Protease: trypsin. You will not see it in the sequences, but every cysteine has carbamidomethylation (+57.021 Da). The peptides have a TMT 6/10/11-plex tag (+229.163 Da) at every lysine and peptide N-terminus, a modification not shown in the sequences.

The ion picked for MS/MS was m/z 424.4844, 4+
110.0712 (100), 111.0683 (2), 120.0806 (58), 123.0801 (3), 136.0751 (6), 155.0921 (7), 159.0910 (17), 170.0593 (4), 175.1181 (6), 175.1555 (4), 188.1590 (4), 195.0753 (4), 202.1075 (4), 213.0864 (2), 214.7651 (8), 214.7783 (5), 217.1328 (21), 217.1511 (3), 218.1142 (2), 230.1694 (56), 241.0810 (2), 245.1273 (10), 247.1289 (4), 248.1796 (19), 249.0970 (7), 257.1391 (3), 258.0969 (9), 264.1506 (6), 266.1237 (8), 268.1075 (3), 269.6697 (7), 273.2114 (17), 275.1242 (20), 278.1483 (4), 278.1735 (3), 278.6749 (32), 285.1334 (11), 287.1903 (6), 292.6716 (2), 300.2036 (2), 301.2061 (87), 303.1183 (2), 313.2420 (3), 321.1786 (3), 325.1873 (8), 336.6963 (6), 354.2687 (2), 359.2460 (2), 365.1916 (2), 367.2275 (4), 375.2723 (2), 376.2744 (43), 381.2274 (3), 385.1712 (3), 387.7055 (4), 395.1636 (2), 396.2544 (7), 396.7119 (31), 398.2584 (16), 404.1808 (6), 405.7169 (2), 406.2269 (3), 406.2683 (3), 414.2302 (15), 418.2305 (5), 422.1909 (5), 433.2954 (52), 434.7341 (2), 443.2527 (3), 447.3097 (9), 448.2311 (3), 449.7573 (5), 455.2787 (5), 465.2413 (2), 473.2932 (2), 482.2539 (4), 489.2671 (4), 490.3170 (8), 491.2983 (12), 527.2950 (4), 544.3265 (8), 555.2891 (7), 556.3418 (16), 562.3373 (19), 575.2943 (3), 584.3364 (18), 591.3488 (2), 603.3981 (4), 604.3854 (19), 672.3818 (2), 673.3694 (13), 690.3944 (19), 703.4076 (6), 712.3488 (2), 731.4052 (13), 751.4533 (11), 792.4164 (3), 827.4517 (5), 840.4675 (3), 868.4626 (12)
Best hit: APWFHHQEGK (99%)
Modified residues: only the fixed ones
Elemental formula: C74[13C]8H117N19[15N]2O18
Calculated mass: 1693.9095 Da
Bonds covered: 9 of 9
Residues whose order the peaks leave open: none
Annotated peaks:
376.2744: y1
433.2954: y2
217.1511: y2^2+
562.3373: y3
690.3944: y4
827.4517: y5
414.2302: y5^2+
301.2061: b1
398.2584: b2
584.3364: b3
731.4052: b4
868.4626: b5
434.7341: b5^2+
359.2460: y1-NH3
544.3265: y3-H2O
672.3818: y4-H2O
673.3694: y4-NH3
336.6963: y4-H2O^2+
405.7169: y5-NH3^2+
273.2114: a1
556.3418: a3
703.4076: a4
840.4675: a5
247.1289: internal HH-CO
257.1391: internal FH-CO
266.1237: internal HQ
275.1242: internal HH
285.1334: internal FH
395.1636: internal HQE
422.1909: internal FHH
110.0712: Imm-H
120.0806: Imm-F
159.0910: Imm-W
230.1694: intact tag